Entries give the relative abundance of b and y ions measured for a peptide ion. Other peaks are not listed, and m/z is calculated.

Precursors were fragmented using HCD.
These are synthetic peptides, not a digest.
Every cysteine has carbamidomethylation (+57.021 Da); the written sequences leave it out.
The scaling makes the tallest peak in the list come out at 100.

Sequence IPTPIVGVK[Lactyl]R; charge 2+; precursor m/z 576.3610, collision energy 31
1. 175.119 | 11 y1
2. 211.144 | 34 b2
3. 312.192 | 20 b3
4. 375.235 | 4 y2
5. 409.245 | 6 b4
6. 420.769 | 60 y7^2+
7. 471.293 | 9 y8^2+
8. 474.303 | 2 y3
9. 489.305 | 1 b9^2+
10. 519.819 | 15 y9^2+
11. 522.329 | 2 b5
12. 531.325 | 27 y4
13. 621.397 | 1 b6
14. 630.393 | 33 y5
15. 743.477 | 8 y6
16. 777.487 | 1 b8
17. 840.530 | 100 y7
18. 941.578 | 29 y8
19. 977.603 | 1 b9
20. 1038.631 | 8 y9

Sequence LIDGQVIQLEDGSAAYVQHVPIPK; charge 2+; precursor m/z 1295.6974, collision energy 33
1. 147.113 | 7 y1
2. 227.175 | 25 b2
3. 244.166 | 100 y2
4. 342.202 | 12 b3
5. 454.302 | 39 y4
6. 527.282 | 27 b5
7. 553.371 | 8 y5
8. 626.351 | 43 b6
9. 690.430 | 15 y6
10. 818.488 | 9 y7
11. 1080.620 | 13 y9
12. 1366.748 | 10 y13
13. 1481.775 | 10 y14
14. 1610.817 | 15 y15
15. 1723.901 | 11 y16

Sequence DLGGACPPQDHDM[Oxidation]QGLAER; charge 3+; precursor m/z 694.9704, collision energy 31
1. 175.119 | 100 y1
2. 229.118 | 33 b2
3. 286.140 | 9 b3
4. 304.162 | 45 y2
5. 337.185 | 47 y6^2+
6. 343.161 | 17 b4
7. 375.199 | 9 y3
8. 414.198 | 26 b5
9. 488.283 | 2 y4
10. 545.304 | 32 y5
11. 574.743 | 5 b11^2+
12. 594.259 | 20 y10^2+
13. 658.288 | 5 y11^2+
14. 673.363 | 22 y6
15. 706.815 | 42 y12^2+
16. 755.341 | 68 y13^2+
17. 820.398 | 3 y7
18. 854.856 | 8 b16^2+
19. 899.386 | 2 y16^2+
20. 927.897 | 8 y17^2+
21. 935.425 | 8 y8
22. 1072.484 | 1 y9
23. 1187.511 | 7 y10
24. 1315.570 | 3 y11
25. 1509.675 | 3 y13

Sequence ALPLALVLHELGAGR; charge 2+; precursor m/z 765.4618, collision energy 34
1. 175.119 | 17 y1
2. 185.128 | 11 b2
3. 232.140 | 6 y2
4. 282.181 | 70 b3
5. 303.178 | 3 y3
6. 360.199 | 11 y4
7. 370.196 | 5 y7^2+
8. 395.265 | 37 b4
9. 426.738 | 5 y8^2+
10. 466.302 | 20 b5
11. 473.283 | 18 y5
12. 476.272 | 4 y9^2+
13. 532.814 | 7 y10^2+
14. 568.333 | 20 y11^2+
15. 579.386 | 13 b6
16. 602.326 | 25 y6
17. 624.875 | 6 y12^2+
18. 673.401 | 100 y13^2+
19. 678.455 | 8 b7
20. 729.943 | 5 y14^2+
21. 739.385 | 77 y7
22. 791.539 | 2 b8
23. 852.469 | 93 y8
24. 951.537 | 75 y9
25. 1057.641 | 2 b10
26. 1064.621 | 57 y10
27. 1135.658 | 58 y11
28. 1248.742 | 20 y12
29. 1345.795 | 40 y13

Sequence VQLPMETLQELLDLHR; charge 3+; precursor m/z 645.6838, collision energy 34
1. 175.119 | 100 y1
2. 228.134 | 92 b2
3. 312.178 | 30 y2
4. 425.262 | 56 y3
5. 438.271 | 49 b4
6. 540.289 | 57 y4
7. 653.373 | 42 y5
8. 766.457 | 83 y6
9. 895.500 | 70 y7
10. 1023.558 | 87 y8
11. 1136.642 | 30 y9